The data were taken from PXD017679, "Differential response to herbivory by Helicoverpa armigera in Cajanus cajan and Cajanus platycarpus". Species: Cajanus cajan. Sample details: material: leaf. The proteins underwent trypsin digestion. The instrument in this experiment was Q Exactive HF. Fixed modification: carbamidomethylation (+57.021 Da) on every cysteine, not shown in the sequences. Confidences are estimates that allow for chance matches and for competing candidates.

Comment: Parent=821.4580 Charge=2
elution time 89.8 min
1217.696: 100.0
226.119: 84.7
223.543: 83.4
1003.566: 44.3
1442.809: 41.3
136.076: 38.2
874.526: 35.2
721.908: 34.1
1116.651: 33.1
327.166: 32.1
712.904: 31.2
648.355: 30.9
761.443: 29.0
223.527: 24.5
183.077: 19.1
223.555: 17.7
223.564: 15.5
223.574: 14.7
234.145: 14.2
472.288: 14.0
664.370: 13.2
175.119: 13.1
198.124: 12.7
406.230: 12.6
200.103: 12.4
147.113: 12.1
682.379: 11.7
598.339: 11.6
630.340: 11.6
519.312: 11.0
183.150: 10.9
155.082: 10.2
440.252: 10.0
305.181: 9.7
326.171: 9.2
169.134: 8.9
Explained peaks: 147.113 [y_1 +K] | 234.145 [y_2 +S] | 305.181 [y_3 +A] | 406.230 [y_4 +T] | 519.312 [y_5 +L] | 648.355 [y_6 +E] | 761.443 [y_7 +L] | 874.526 [y_8 +L] | 1003.566 [y_9 +E] | 1116.651 [y_10 +L] | 1217.696 [y_11 +T] | 1442.809 [y_13 +PQ] | 721.908 [y_13^2+] | 200.103 [b_2 +AQ] | 630.340 [y_6-H2O] | 664.370 [y_12-H2O^2+] | 712.904 [y_13-H2O^2+] | 183.077 [b_2-NH3] | 198.124 [QP-CO internal] | 226.119 [QP internal] | 327.166 [PQT internal] | 440.252 [PQTL internal] | 682.379 [PQTLEL internal]
Best hit: AQPQTLELLELTASK
Confidence: confident
Mods: none
Molecular formula: C72H124N18O25
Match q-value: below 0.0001
Source protein: Nuclear pore complex protein Nup160 family (KK1_040178, A0A151R7T9)
Protein positions: 67-81
Precursor neutral mass: 1640.901 Da
Order not fixed by the main ion series: A1-Q2, P3-Q4